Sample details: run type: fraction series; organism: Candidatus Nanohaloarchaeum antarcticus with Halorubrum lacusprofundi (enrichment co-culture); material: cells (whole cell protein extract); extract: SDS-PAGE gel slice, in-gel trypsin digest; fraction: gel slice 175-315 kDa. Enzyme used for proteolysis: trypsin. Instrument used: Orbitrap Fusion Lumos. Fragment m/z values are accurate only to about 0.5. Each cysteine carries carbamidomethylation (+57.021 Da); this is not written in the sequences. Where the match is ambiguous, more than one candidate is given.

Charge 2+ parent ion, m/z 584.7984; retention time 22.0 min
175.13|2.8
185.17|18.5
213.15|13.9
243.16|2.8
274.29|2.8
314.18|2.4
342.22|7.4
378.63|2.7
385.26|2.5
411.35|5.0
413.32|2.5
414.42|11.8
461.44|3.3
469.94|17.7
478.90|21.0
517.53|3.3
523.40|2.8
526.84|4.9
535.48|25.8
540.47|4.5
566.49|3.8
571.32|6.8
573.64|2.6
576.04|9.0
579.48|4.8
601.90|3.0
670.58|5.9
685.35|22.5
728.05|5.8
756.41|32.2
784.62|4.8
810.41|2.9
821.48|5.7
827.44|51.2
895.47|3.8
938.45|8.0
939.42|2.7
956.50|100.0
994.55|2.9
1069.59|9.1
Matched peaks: {"175.13": "y1", "274.29": "y2", "411.35": "y3", "571.32": "y4", "685.35": "y5", "756.41": "y6", "378.63": "y6++", "827.44": "y7", "414.42": "y7++", "956.50": "y8", "478.90": "y8++", "1069.59": "y9", "535.48": "y9++", "213.15": "b2", "342.22": "b3", "413.32": "b4", "895.47": "b8", "994.55": "b9", "810.41": "y7-NH3", "938.45": "y8-H2O", "469.94": "y8-H2O++", "185.17": "a2", "314.18": "a3", "385.26": "a4", "576.04": "p-H2O++"}
Best hit: VLEAANCHVR, 99%
Elemental formula: C48H81N17O15S; Mass error: +0.3 ppm; Cleavages seen: 9 of 9